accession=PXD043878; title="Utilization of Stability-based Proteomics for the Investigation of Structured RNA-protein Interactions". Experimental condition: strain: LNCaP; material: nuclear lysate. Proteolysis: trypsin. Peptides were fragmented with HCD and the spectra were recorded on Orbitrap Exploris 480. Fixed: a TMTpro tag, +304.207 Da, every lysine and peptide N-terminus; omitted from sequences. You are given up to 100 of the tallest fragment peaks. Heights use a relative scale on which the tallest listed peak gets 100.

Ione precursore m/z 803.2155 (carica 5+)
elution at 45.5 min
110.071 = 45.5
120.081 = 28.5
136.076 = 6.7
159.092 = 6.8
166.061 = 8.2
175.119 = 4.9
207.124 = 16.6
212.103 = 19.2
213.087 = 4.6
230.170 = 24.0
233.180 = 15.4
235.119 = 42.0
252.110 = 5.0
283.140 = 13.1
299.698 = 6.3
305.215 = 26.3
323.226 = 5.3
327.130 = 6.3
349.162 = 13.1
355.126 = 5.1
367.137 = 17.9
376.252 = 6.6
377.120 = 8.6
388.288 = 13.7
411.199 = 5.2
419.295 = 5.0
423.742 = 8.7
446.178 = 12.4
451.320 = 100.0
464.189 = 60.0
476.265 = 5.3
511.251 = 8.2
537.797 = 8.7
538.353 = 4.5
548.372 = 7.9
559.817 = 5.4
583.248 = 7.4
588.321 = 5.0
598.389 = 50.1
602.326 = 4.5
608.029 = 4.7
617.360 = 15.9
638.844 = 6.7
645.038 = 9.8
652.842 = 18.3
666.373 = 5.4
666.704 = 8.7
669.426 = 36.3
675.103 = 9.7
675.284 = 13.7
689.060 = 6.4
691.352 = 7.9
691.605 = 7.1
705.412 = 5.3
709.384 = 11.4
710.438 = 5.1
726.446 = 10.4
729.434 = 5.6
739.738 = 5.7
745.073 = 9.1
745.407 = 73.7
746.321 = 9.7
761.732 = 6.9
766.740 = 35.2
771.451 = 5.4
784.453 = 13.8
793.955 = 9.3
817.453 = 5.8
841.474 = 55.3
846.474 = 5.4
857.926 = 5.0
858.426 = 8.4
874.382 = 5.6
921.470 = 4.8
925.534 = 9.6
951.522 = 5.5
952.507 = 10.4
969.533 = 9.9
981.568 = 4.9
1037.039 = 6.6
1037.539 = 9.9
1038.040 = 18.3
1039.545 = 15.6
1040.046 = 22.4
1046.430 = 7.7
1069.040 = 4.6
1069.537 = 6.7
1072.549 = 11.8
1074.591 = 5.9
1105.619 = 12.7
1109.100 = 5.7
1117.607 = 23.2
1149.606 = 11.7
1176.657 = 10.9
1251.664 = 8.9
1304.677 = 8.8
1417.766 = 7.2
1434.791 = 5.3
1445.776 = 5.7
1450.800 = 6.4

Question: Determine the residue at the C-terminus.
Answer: K (lysine).

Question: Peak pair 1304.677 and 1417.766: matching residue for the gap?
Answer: Observed 113.089, residue mass 113.084, matched to leucine or isoleucine (L/I).

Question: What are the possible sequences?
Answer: RQQEVETELKM(+15.99)WDPHNDPNAQGDAFK
Chance of being right: 0.99

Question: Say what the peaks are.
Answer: 451.320 y(1), 464.189 int. DPHN, 841.474 y(5), 598.389 y(2), 110.071 imm H, 235.119 int. PH, 669.426 y(3), 766.740 b(13)^3, 120.081 imm F, 305.215 tag ion, 212.103 int. PN, 652.842 b(8)^2, 367.137 int. HND, 207.124 int. PH-CO, 617.360 b(10)^3, 784.453 y(4), 675.284 int. PHNDPN, 283.140 int. PNA, 349.162 int. PHN, 1149.606 b(13)^2, 709.384 b(9)^2, 952.507 y(6)-NH3, 969.533 y(6), 925.534 b(10)^2, 1251.664 y(9), 1304.677 b(8), 423.742 b(4)^2, 666.704 b(11)^3 isotope, 537.797 b(6)^2, 858.426 y(13)^2 isotope, 583.248 int. PNAQGD, 1417.766 b(9), 159.092 imm W, 327.130 int. NDP, 299.698 y(2)^2, 1074.591 b(6), 951.522 y(6)-H2O, 846.474 b(4), 666.373 b(11)^3, 476.265 y(6)-H2O^2, 411.199 int. PNAQ, 857.926 y(13)^2, 588.321 b(7)^2, 252.110 int. HN, 213.087 int. DP

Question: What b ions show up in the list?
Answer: b4, b6, b7, b8, b9, b10, b11 and b13.

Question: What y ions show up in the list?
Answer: y1, y2, y3, y4, y5, y6, y9 and y13.